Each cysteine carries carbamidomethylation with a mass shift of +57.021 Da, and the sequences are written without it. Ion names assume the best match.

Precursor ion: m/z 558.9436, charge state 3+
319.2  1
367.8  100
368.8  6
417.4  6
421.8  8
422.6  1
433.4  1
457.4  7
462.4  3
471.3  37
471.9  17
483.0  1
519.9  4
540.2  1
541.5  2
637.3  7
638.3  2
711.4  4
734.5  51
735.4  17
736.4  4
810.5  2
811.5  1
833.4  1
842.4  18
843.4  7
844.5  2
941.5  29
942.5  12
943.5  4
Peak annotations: 637.3 = y5; 734.5 = y6 +P; 367.8 = y6(2+); 833.4 = y7 +V; 417.4 = y7(2+); 711.4 = b6; 842.4 = b7 +M; 421.8 = b7(2+); 941.5 = b8 +V; 471.3 = b8(2+); 519.9 = b9(2+) +P; 462.4 = b8-H2O(2+); 638.3 = y5 iso1; 735.4 = y6 iso1; 843.4 = b7 iso1; 942.5 = b8 iso1
Best hit: THLDLMMVPPMSFR (confidence 0.90)
Chemical formula: C74H119N19O19S3
Mass error: -0.1 ppm
Bonds covered: 4 of 13
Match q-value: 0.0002
Protein match: Low-CO2 inducible protein LCIC (LciC, Q75NZ1)
Position in protein: 328-341
Protein's organism: Chlamydomonas reinhardtii

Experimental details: Sample origin: Chlamydomonas reinhardtii. Conditions of this sample: run type: fraction series; strain: UTEX 2337 (cell wall-less); material: whole cells; extract: nuclear extract (CelLytic PN kit); method: size exclusion fractionation (BioSep-SEC-s4000), Orbitrap Fusion; fraction: 27. Digestion protease: trypsin. Fragment tolerance: 0.5 m/z.